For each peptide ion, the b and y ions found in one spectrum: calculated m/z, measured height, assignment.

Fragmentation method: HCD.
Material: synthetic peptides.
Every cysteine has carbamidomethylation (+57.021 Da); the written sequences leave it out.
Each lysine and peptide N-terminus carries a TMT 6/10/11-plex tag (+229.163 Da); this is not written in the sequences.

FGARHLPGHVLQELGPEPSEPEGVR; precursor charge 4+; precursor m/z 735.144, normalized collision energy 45
(601.841 100) (b9^2)
(870.432 53) (y8)
(557.304 50) (y5)
(533.311 39) (b8^2)
(651.375 30) (b10^2)
(175.119 25) (y1)
(331.209 25) (y3)
(707.917 18) (b11^2)
(773.379 17) (y7)
(456.274 14) (b6^2)
(401.563 13) (b9^3)
(1153.548 13) (y11)
(771.946 10) (b12^2)
(911.541 10) (b6)
(1096.527 9) (y10)
(1065.615 7) (b8)
(661.398 6) (b4)
(686.347 6) (y6)
(377.239 5) (b1)
(399.732 5) (b5^2)
(505.297 5) (b3)
(798.457 5) (b5)
(836.468 5) (b13^2)
(999.474 5) (y9)
(434.586 4) (b10^3)
(504.801 4) (b7^2)
(434.260 3) (b2)
(435.719 3) (y8^2)
(1202.674 3) (b9)
(274.187 2) (y2)
(279.156 2) (y5^2)
(460.251 2) (y4)
(1266.632 2) (y12)

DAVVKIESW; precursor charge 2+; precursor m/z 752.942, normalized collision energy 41
(515.303 100) (b3)
(614.371 75) (b4)
(416.234 72) (b2)
(345.197 59) (b1)
(486.318 44) (b5^2)
(607.381 28) (b7^2)
(891.514 23) (y5)
(542.860 18) (b6^2)
(990.582 16) (y6)
(1160.688 16) (y8)
(205.097 10) (y1)
(1089.651 10) (y7)
(650.897 9) (b8^2)

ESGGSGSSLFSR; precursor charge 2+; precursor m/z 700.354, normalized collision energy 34
(359.213 100) (b1)
(1041.496 55) (y11)
(878.405 40) (b8)
(991.489 40) (b9)
(446.245 30) (b2)
(954.464 19) (y10)
(1225.590 18) (b11)
(1138.558 17) (b10)
(262.151 15) (y2)
(791.373 15) (b7)
(647.320 12) (b5)
(704.341 12) (b6)
(503.266 11) (b3)
(409.219 10) (y3)
(560.288 10) (b4)
(753.389 9) (y7)
(897.442 8) (y9)
(522.303 7) (y4)
(609.336 6) (y5)
(840.421 6) (y8)
(696.367 4) (y6)

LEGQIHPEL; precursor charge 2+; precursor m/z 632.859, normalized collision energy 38
(657.377 100) (b4)
(358.197 65) (y3)
(770.461 63) (b5)
(907.520 15) (b6)
(454.264 14) (b6^2)
(472.297 13) (b2)
(343.254 11) (b1)
(529.318 11) (b3)
(261.145 9) (y2)
(567.311 5) (b8^2)
(495.256 4) (y4)
(502.790 3) (b7^2)
(132.102 1) (y1)